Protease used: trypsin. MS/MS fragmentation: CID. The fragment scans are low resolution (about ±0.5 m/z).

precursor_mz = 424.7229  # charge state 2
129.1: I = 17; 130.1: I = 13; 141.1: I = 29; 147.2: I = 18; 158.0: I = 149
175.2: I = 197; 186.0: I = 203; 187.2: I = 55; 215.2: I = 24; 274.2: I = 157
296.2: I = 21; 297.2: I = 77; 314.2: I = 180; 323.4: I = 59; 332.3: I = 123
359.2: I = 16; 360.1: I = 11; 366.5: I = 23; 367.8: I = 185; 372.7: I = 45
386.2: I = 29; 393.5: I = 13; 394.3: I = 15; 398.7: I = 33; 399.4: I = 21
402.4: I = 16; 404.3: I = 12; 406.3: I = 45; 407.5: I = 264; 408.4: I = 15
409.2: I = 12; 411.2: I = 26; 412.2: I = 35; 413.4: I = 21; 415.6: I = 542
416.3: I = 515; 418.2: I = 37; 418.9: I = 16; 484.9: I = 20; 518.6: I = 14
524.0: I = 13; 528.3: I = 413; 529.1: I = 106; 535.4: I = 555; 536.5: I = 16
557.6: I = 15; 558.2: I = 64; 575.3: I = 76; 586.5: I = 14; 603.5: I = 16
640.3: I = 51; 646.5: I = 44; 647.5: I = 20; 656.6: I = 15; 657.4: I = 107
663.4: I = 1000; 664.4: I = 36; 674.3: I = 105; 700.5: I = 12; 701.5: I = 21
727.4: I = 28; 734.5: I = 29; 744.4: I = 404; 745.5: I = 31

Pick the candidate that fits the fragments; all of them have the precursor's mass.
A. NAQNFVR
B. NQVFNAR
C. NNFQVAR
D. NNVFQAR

A

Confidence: secure, 98%
Peak labels:
158.0	a2 or y1-NH3
175.2	y1
186.0	b2
274.2	y2
296.2	b3-H2O
297.2	b3-NH3
314.2	b3
332.3	y5 2+
367.8	y6 2+
411.2	b4-NH3
415.6	p-H2O 2+
535.4	y4
536.5	y4 isotope
558.2	b5-NH3
575.3	b5
657.4	b6-NH3
663.4	y5
664.4	y5 isotope
674.3	b6
734.5	y6